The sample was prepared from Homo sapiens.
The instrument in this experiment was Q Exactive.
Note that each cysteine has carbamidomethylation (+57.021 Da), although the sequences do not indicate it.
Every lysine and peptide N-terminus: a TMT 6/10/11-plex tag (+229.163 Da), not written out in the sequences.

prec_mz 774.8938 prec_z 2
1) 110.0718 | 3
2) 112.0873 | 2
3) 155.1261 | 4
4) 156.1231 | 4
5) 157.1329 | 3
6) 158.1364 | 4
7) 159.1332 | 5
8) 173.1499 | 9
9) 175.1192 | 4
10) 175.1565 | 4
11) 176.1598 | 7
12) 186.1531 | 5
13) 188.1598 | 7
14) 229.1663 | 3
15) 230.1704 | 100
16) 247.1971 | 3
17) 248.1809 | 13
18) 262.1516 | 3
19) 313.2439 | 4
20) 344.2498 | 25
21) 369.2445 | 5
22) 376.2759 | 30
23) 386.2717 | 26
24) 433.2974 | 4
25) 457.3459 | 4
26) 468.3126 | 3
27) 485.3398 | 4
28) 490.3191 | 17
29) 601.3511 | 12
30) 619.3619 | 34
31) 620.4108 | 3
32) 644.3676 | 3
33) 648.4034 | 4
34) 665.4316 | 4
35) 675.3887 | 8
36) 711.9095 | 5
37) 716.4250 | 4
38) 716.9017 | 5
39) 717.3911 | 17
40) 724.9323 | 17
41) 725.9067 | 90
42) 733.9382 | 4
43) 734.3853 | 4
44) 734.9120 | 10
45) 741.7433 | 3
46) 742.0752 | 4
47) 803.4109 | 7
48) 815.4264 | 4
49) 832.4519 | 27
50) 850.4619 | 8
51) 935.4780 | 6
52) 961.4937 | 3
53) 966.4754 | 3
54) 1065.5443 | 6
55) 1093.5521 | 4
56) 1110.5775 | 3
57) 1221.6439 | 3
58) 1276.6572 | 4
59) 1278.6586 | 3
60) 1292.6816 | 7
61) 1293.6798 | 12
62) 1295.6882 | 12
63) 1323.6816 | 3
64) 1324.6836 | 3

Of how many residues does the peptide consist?
A total of 9 residues.

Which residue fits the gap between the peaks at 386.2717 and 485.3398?
Taking the difference yields 99.0681, in agreement with valine (V), residue mass 99.0684.

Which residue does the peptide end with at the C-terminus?
That is lysine (K).

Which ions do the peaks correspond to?
376.2759: y_1, 433.2974: y_2, 490.3191: y_3, 619.3619: y_4, 734.3853: y_5, 386.2717: b_1, 485.3398: b_2, 648.4034: b_3, 601.3511: y_4-H2O, 803.4109: y_6-H3PO4, 966.4754: y_7-H3PO4, 1065.5443: y_8-H3PO4, 468.3126: b_2-NH3, 832.4519: b_5-H3PO4, 961.4937: b_6-H3PO4, 457.3459: a_2, 620.4108: a_3, 725.9067: precursor-H3PO4(2+), 112.0873: Imm-R-NH3, 230.1704: tag ion

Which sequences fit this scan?
RVYS(+79.97)DEGGK
Posterior probability: 99%

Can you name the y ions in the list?
y1, y2, y3, y4 and y5.

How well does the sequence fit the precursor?
The error is -1.3 ppm, given a calculated m/z of 774.8948.

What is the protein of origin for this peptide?
VPS9 domain-containing protein 1 (VPS9D1, Q9Y2B5), residues 113 to 121.